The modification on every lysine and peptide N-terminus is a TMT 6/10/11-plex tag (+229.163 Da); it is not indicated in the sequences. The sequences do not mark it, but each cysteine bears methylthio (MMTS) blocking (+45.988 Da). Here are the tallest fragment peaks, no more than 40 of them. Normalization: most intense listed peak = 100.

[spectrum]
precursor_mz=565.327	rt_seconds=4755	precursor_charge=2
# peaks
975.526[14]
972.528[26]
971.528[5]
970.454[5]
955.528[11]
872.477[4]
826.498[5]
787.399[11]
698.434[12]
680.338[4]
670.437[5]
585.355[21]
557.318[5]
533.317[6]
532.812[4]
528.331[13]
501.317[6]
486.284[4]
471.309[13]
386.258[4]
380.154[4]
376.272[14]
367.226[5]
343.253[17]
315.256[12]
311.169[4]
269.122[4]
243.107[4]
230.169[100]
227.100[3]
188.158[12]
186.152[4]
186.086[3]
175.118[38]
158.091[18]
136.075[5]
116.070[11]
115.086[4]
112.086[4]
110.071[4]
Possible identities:
  LQGGLQER | 99%
Molecular formula: C45[13C]4H85N14[15N]O15
Intensity explained: 63%
Cleavages seen: 7 of 7
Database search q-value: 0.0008
Neutral mass: 1128.639 Da
Order not fixed by the main ion series: none
Annotated peaks: 112.086: imm R-NH3 | 158.091: y1-NH3 | 175.118: y1 | 230.169: tag ion | 243.107: internal-QGG | 315.256: a1 | 343.253: b1 | 471.309: b2 | 528.331: b3 | 585.355: b4 | 670.437: a5 | 698.434: b5 | 787.399: y7 | 826.498: b6 | 955.528: b7

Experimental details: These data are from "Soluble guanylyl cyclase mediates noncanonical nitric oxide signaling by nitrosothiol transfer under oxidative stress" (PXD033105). Species in the dataset: Mus musculus and Rattus norvegicus. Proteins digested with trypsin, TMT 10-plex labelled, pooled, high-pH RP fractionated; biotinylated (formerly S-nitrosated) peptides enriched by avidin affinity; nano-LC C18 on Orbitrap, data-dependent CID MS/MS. For digestion, trypsin was used. Instrument used: Q Exactive HF.